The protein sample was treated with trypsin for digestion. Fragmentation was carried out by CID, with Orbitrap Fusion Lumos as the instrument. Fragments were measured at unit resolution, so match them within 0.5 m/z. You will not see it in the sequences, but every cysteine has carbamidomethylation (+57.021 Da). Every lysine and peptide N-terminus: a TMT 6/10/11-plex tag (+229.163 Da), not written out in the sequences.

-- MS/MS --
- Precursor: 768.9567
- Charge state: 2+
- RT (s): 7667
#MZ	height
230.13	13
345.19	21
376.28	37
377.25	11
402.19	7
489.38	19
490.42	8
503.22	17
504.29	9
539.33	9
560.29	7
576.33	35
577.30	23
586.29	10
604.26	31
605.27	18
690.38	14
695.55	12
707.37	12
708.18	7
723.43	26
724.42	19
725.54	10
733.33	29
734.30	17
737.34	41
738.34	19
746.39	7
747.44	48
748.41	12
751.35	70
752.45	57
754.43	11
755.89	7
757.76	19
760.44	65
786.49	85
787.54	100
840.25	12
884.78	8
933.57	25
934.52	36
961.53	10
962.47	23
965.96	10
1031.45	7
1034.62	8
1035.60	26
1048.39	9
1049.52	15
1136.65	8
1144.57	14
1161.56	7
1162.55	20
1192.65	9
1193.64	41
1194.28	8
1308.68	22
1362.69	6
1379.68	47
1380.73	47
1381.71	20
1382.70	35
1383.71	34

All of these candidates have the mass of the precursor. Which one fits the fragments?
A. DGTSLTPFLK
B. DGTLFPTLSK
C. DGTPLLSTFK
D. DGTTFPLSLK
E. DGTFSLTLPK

D, namely DGTTFPLSLK. Ion types: b and y; matched: 10 for A, 9 for B, 7 for C, 15 for D and 9 for E.

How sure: confident, 99%
Fragment annotation: {"y_1": 376.28, "y_2": 489.38, "y_3": 576.33, "y_5": 786.49, "y_6": 933.57, "y_7": 1034.62, "y_9": 1192.65, "b_1": 345.19, "b_2": 402.19, "b_3": 503.22, "b_4": 604.26, "b_5": 751.35, "b_7": 961.53, "b_8": 1048.39, "b_9": 1161.56, "b_4-H2O": 586.29, "b_5-H2O": 733.33, "b_8-NH3": 1031.45, "y_1 M+1": 377.25, "y_2 M+1": 490.42, "b_5-H2O M+1": 734.30}